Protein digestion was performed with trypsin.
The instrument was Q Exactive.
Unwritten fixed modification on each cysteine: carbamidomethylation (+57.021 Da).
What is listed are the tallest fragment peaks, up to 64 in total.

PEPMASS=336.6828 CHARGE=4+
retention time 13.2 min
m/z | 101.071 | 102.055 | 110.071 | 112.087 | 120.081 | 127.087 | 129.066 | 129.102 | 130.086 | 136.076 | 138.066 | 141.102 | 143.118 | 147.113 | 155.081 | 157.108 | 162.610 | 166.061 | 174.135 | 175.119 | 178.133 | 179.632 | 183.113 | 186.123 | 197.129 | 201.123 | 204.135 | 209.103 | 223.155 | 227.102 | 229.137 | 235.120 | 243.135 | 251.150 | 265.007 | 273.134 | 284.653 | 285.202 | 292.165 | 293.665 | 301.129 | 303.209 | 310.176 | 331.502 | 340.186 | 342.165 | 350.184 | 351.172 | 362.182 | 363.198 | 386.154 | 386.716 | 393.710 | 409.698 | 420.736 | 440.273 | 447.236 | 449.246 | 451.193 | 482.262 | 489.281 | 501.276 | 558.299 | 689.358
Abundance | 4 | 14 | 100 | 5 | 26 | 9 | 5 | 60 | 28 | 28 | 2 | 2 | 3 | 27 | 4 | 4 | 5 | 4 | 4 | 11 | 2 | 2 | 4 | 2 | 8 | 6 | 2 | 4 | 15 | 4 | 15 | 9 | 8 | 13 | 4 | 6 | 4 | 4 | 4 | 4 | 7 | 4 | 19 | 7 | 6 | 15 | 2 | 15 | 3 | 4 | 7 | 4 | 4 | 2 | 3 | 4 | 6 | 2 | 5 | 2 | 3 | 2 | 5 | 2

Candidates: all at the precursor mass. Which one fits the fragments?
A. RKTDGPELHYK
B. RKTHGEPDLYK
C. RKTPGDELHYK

(A)
Count of matched b and y ions: 9 for A, 3 for B and 6 for C.

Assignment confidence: very high
Ion assignments: [(110.07, "H immonium"), (129.10, "y1-H2O"), (136.08, "Y immonium"), (130.09, "y1-NH3"), (147.11, "y1"), (310.18, "y2"), (102.06, "E immonium"), (340.19, "internal PEL"), (447.24, "y3"), (558.30, "b5"), (112.09, "R-NH3 immonium"), (393.71, "y6^2+"), (285.20, "b2"), (292.17, "y2-H2O"), (501.28, "b4"), (689.36, "y5"), (449.25, "b8^2+")]